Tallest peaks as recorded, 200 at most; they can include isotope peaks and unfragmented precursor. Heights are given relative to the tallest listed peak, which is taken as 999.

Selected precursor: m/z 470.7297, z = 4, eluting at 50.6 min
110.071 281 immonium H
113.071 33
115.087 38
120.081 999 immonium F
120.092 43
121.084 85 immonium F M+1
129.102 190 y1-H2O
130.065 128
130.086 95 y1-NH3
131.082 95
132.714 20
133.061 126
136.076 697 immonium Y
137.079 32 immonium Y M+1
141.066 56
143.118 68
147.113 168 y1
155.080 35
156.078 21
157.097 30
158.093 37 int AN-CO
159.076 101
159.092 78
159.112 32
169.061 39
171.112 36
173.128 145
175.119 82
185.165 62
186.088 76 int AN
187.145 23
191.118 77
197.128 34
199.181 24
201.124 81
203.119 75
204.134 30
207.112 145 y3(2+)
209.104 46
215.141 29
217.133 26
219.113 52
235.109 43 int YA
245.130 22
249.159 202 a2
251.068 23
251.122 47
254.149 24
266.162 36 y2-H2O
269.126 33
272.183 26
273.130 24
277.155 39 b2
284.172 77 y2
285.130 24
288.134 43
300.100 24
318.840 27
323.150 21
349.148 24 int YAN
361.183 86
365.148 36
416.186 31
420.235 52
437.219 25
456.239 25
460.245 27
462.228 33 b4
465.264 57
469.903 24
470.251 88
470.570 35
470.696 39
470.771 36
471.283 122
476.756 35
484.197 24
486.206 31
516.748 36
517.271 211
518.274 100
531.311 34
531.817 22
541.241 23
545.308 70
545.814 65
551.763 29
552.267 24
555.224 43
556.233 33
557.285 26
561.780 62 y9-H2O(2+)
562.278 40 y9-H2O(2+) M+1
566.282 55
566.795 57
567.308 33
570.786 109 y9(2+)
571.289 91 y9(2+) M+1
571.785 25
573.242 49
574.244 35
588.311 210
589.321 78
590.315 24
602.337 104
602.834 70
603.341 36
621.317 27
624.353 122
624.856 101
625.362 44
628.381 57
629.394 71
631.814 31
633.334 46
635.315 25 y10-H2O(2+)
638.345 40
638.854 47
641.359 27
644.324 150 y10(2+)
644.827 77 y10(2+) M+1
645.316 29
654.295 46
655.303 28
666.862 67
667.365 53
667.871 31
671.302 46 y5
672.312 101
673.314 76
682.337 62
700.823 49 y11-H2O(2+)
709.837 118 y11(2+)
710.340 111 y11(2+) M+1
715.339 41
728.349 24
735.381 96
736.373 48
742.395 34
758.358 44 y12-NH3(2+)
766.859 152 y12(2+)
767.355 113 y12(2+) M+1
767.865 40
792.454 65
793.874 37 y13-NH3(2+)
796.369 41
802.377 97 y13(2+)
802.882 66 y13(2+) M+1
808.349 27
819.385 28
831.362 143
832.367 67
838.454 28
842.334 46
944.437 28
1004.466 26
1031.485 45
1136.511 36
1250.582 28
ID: LYANMFERLAEEEHK
Confidence: high
Molecular formula: C83H126N22O26S
Calculated mass: 1878.8934 Da
Mass error: -2.0 ppm
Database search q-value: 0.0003
Source protein: Peptidyl-prolyl cis-trans isomerase FKBP4 (Fkbp4, P30416)
Residues: 410-424
Measured neutral mass: 1878.890 Da
Order taken from the database: L1-Y2, E7-A10

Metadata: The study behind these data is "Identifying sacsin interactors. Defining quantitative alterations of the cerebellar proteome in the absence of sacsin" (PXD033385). Organisms in this study: Homo sapiens and Mus musculus. Sample details: strain: C57BL/6; material: cerebellum; genotype: wild type; extract: whole tissue lysate (8 M urea); method: Orbitrap Exploris 480. Digested with trypsin. Fragmentation = HCD.